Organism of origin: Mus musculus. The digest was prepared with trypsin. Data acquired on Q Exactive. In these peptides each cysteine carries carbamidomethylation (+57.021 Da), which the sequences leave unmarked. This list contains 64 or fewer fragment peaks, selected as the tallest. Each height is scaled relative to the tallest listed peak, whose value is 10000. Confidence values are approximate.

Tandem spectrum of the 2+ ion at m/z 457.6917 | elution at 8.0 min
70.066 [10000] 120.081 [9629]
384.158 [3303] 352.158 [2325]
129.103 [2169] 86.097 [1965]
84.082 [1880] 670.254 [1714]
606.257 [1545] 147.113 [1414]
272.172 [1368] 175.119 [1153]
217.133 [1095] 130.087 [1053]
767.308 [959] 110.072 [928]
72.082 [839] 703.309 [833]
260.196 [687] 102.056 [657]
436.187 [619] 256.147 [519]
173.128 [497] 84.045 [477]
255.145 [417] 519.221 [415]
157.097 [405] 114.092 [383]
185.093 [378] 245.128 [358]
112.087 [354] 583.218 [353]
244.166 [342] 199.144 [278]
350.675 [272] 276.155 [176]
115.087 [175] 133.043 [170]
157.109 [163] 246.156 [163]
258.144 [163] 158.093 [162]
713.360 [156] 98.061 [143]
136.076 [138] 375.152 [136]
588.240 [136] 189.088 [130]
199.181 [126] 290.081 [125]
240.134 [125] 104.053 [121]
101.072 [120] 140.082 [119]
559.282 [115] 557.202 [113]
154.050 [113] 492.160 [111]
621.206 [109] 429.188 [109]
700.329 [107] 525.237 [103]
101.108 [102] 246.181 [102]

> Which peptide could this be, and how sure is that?
FPSM(ox)CEK (99%)

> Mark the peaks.
70.066 -> immonium P, 84.045 -> immonium E-H2O, 84.082 -> immonium K-NH3, 101.108 -> immonium K, 102.056 -> immonium E, 104.053 -> immonium M, 120.081 -> immonium F, 129.103 -> y1-H2O, 130.087 -> y1-NH3, 133.043 -> immonium C(cam), 147.113 -> y1, 157.097 -> internal-PS-CO, 185.093 -> internal-PS, 217.133 -> a2, 245.128 -> b2, 258.144 -> y2-H2O, 276.155 -> y2, 290.081 -> internal-CE, 352.158 -> y6-CH4SO^2, 375.152 -> y6-H2O^2, 384.158 -> y6^2, 436.187 -> y3, 492.160 -> internal-PSM(ox)C, 519.221 -> y4-CH4SO, 583.218 -> y4, 606.257 -> y5-CH4SO, 621.206 -> internal-PSM(ox)CE, 670.254 -> y5, 703.309 -> y6-CH4SO, 767.308 -> y6

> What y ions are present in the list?
y1, y2, y3, y4, y5 and y6.

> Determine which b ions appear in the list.
b2.

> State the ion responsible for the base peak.
The ion at m/z 70.066 is immonium P, corresponding to the immonium ion of proline.

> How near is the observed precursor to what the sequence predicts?
Referenced to the computed m/z of 457.6910, the error is +1.6 ppm.